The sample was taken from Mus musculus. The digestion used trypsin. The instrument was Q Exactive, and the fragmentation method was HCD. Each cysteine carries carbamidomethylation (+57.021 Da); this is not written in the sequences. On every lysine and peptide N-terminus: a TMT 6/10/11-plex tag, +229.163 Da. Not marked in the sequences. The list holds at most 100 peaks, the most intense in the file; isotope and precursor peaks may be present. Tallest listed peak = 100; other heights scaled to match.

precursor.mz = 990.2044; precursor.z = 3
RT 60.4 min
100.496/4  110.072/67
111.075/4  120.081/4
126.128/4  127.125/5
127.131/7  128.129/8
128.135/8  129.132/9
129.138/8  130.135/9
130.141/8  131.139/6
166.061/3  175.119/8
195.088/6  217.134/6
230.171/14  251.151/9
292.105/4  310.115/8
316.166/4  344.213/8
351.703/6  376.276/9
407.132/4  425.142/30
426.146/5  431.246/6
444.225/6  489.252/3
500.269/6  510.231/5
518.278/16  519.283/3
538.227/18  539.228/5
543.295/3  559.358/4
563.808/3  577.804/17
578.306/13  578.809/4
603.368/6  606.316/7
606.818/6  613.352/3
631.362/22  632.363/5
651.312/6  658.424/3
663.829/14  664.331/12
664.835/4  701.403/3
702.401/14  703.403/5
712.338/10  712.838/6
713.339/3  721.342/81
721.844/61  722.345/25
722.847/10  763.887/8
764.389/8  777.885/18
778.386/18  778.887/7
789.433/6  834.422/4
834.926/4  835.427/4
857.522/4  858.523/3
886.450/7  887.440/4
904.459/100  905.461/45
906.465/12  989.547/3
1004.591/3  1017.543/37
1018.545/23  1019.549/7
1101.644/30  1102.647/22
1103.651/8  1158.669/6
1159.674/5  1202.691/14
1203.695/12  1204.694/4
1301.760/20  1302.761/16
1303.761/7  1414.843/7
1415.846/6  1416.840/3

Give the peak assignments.
H immonium (110.072), H immonium 13C (111.075), F immonium (120.081), tag reporter (126.128), tag reporter (127.125), tag reporter (127.131), tag reporter (128.129), tag reporter (128.135), tag reporter (129.132), tag reporter (129.138), tag reporter (130.135), tag reporter (130.141), tag reporter (131.139), y1+ (175.119), int HG (195.088), tag ion (230.171), int IH (251.151), int HGD (310.115), int PFA (316.166), b1+ (344.213), int HGDD (425.142), int HGDD 13C (426.146), b2+ (431.246), int PFAQ (444.225), b3-H2O+ (500.269), b3+ (518.278), b3+ 13C (519.283), int PFAQV (543.295), y5+ (559.358), b9++ (577.804), b9++ 13C (578.306), b9++ 13C2 (578.809), a4+ (603.368), b10++ (606.316), b10++ 13C (606.818), b4-H2O+ (613.352), b4+ (631.362), b4+ 13C (632.363), y6+ (658.424), b11++ (663.829), b11++ 13C (664.331), b11++ 13C2 (664.835), b5+ (702.401), b5+ 13C (703.403), b12-H2O++ (712.338), b12-H2O++ 13C (712.838), b12-H2O++ 13C2 (713.339), b12++ (721.342), b12++ 13C (721.844), b12++ 13C2 (722.345), b12++ 13C3 (722.847), b13++ (777.885), b13++ 13C (778.386), b13++ 13C2 (778.887), b6+ (789.433), b14++ (834.422), b14++ 13C (834.926), b14++ 13C2 (835.427), y8+ (857.522), y8+ 13C (858.523), b7-H2O+ (886.450), b7-NH3+ (887.440), b7+ (904.459), b7+ 13C (905.461), b7+ 13C2 (906.465), a8+ (989.547), y9+ (1004.591), b8+ (1017.543), b8+ 13C (1018.545), b8+ 13C2 (1019.549), y10+ (1101.644), y10+ 13C (1102.647), y10+ 13C2 (1103.651), y11+ (1202.691), y11+ 13C (1203.695), y11+ 13C2 (1204.694), y12+ (1301.760), y12+ 13C (1302.761), y12+ 13C2 (1303.761), y13+ (1414.843), y13+ 13C (1415.846), y13+ 13C2 (1416.840)

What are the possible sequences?
NSSIASDIHGDDLIVTPFAQVLASLR (0.99)

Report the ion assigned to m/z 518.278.
m/z 518.278 is b3+: the first 3 residues (NSS), charge 1+.